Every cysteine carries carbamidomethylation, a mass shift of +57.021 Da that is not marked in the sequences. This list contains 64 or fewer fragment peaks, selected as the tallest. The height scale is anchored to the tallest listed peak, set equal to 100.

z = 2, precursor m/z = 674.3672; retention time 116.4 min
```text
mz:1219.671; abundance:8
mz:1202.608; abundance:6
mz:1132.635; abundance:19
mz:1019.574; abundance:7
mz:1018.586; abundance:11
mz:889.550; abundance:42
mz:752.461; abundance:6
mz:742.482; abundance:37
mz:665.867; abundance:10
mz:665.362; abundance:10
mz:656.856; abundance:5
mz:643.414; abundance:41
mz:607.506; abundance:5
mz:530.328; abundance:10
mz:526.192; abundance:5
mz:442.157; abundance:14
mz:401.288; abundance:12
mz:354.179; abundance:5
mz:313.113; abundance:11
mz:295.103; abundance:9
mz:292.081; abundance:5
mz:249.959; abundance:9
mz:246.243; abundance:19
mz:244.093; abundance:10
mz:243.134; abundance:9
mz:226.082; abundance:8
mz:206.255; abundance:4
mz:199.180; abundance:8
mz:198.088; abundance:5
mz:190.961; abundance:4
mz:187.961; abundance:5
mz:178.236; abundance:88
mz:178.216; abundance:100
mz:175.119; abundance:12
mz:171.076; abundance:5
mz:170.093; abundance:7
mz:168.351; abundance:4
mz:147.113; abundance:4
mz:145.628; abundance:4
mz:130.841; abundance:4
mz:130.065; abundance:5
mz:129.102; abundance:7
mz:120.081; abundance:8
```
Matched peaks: 175.119 y1 +R, 401.288 y3 +LL, 530.328 y4 +E, 643.414 y5 +L, 742.482 y6 +V, 889.550 y7 +F, 1018.586 y8 +E, 1132.635 y9 +N, 1219.671 y10 +S, 198.088 b2-H2O, 313.113 b3-NH3, 442.157 b4-NH3, 665.362 precursor-H2O++, 226.082 internal-NE-H2O, 243.134 internal-LE, 244.093 internal-NE, 120.081 Imm-F, 665.867 precursor-H2O++ iso1
Proposed peptides:
1. QSNEFVLELLR (0.99)
Modifications: none | Elemental formula: C60H98N16O19 | Theoretical neutral mass: 1346.7194 Da | Share of listed intensity explained: 46% | Order not shown by the fragments: none

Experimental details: Source species: Arabidopsis thaliana. The sample: strain: Col-0; method: IP-MS, 140 min gradient, Orbitrap. Proteins were digested with trypsin. The technique used to fragment the peptides was HCD.